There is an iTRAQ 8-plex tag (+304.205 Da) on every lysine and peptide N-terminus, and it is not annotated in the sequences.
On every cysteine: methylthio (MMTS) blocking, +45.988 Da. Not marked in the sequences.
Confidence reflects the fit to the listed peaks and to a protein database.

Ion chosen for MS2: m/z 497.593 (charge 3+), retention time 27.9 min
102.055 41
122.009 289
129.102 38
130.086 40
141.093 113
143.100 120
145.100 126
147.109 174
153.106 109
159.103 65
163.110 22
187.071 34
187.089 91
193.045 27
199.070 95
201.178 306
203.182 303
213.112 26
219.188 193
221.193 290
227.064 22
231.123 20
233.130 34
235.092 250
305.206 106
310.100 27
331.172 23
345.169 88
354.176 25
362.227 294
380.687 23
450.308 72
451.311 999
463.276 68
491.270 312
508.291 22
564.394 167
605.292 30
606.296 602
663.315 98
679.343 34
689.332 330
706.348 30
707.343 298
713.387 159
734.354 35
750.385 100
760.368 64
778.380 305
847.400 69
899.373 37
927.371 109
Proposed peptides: {"GEDTACIK": 0.90}
Theoretical neutral mass: 1489.7730 Da; Bonds covered: 7 of 7; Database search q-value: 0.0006; Precursor neutral mass: 1489.757 Da
Marked peaks: y1 = 451.311, y2 = 564.394, y3 = 713.387, b1 = 362.227, b2 = 491.270, b3 = 606.296, b4 = 707.343, b5 = 778.380, b6 = 927.371, b4-H2O = 689.332, b5-H2O = 760.368, a2 = 463.276, a4 = 679.343, a5 = 750.385, a6 = 899.373, immonium E = 102.055, whole tag = 305.206

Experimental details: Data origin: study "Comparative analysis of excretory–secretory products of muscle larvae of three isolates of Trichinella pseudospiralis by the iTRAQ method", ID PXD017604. The sample under study is from Trichinella pseudospiralis. Excretory-secretory products of muscle larvae from three geographic isolates of Trichinella pseudospiralis (Russia, USA, Australia) were compared by iTRAQ-based quantitative proteomics. Each isolate was labelled with two iTRAQ channels, and all six were pooled, so every run holds all isolates. ES proteins digested enzymatically, labelled with iTRAQ (113/117 USA, 114/118 AUS, 115/119 RUS), pooled and fractionated; LC-MS/MS on Q Exactive. The sample: material: excretory-secretory products of muscle larvae; time: muscle larva stage; isolates mixed: USA, Australia, Russia (2 channels each). Proteolysis: trypsin. These spectra were measured on Q Exactive.